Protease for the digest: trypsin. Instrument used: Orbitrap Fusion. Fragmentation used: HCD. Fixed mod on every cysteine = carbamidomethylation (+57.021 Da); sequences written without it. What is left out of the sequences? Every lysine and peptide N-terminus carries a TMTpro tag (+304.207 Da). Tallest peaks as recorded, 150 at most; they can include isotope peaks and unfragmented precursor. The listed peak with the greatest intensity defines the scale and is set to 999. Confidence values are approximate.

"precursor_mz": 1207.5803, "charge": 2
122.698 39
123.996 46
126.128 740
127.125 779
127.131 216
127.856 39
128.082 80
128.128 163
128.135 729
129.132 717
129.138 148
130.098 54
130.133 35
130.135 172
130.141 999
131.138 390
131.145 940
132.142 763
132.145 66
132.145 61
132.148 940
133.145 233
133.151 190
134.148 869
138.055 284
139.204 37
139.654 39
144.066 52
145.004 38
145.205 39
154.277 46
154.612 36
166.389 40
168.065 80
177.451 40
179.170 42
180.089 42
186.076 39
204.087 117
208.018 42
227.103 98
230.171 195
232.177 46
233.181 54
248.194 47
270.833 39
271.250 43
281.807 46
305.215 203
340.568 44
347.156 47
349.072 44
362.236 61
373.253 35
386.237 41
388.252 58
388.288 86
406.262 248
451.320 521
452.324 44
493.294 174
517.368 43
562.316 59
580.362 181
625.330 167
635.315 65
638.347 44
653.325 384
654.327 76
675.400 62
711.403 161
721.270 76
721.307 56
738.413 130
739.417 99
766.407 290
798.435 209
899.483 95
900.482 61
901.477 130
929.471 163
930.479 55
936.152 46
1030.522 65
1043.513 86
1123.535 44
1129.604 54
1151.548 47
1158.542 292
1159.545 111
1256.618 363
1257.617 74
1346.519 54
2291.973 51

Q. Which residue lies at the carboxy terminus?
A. K (lysine).

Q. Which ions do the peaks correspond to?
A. 451.320 y1, 580.362 y2, 711.403 y3, 798.435 y4, 899.483 y5, 1030.522 y6, 1256.618 y8, 406.262 b1, 493.294 b2, 653.325 b3, 766.407 b4, 929.471 b5, 1043.513 b6, 1158.542 b7, 635.315 b3-H2O, 625.330 a3, 738.413 a4, 901.477 a5, 227.103 PE internal, 305.215 intact tag, 126.128 tag reporter, 127.125 tag reporter, 127.131 tag reporter, 128.128 tag reporter, 128.135 tag reporter, 129.132 tag reporter, 129.138 tag reporter, 130.133 tag reporter, 130.135 tag reporter, 130.141 tag reporter, 131.138 tag reporter, 131.145 tag reporter, 132.142 tag reporter, 132.145 tag reporter, 132.145 tag reporter, 132.148 tag reporter, 133.145 tag reporter, 133.151 tag reporter, 134.148 tag reporter, 452.324 y1 M+1, 654.327 b3 M+1, 739.417 a4 M+1, 900.482 y5 M+1, 930.479 b5 M+1, 1159.545 b7 M+1, 1257.617 y8 M+1

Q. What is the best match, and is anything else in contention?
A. TSCLYNDPEMTSMEK (confidence 0.99)

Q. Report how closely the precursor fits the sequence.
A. The calculated value is m/z 1207.5803, and the resulting error is 0.0 ppm.

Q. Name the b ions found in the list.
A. b1, b2, b3, b4, b5, b6 and b7.